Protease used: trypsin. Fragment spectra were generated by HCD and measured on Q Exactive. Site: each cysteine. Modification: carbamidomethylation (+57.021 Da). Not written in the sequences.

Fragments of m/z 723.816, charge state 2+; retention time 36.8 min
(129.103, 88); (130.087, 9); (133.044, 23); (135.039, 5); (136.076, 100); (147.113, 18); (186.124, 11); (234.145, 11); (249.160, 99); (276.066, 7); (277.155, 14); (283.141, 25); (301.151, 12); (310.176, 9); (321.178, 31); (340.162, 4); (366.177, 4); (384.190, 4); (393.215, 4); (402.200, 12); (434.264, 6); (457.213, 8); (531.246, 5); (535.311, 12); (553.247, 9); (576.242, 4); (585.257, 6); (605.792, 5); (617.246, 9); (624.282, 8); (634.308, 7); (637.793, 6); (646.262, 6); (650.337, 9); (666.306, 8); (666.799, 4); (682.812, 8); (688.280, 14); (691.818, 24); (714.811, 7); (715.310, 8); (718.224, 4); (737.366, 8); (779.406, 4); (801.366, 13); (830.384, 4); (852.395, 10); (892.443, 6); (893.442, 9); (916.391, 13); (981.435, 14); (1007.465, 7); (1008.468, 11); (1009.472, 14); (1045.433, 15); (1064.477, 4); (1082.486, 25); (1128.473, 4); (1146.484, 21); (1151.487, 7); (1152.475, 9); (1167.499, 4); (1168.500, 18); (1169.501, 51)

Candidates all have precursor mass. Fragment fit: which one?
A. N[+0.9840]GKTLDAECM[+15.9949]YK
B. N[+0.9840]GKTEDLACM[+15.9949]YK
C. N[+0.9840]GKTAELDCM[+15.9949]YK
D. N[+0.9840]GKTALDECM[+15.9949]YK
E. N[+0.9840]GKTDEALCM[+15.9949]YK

B, namely N[+0.9840]GKTEDLACM[+15.9949]YK.

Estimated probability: 0.99
Fragment ions: y1-H2O at 129.103, y1-NH3 at 130.087, C(cam) immonium at 133.044, Y immonium at 136.076, y1 at 147.113, b3-H2O at 283.141, b3 at 301.151, y2 at 310.176, b4-H2O at 384.190, y3-CH4SO at 393.215, b4 at 402.200, y3 at 457.213, b5 at 531.246, y4-CH4SO at 553.247, y10-CH4SO(2+) at 605.792, y4 at 617.246, y5-CH4SO at 624.282, y11-CH4SO(2+) at 634.308, y10(2+) at 637.793, y11(2+) at 666.306, y5 at 688.280, p-CH4SO(2+) at 691.818, p-H2O(2+) at 714.811, p-NH3(2+) at 715.310, y6-CH4SO at 737.366, y6 at 801.366, b8 at 830.384, y7-CH4SO at 852.395, y7 at 916.391, y8-CH4SO at 981.435, y8 at 1045.433, y9-CH4SO at 1082.486, y9-H2O at 1128.473, y9 at 1146.484